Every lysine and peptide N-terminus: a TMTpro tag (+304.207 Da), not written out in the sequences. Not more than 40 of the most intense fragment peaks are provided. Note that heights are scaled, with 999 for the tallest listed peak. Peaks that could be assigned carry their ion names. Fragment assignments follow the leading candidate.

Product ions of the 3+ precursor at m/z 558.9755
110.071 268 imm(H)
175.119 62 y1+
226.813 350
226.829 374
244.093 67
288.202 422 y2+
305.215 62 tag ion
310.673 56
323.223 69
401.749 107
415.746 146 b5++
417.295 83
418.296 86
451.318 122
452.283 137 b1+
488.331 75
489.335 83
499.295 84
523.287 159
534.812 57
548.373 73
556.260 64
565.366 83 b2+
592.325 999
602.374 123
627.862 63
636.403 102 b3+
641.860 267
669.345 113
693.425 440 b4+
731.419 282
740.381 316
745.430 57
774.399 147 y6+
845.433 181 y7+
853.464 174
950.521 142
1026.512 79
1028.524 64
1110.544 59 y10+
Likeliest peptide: FLAGHAEELDLR (very high)
Theoretical neutral mass: 1673.9062 Da
Intensity explained: 32%
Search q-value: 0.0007

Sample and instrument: Digest: trypsin. The instrument in this experiment was Orbitrap Fusion Lumos.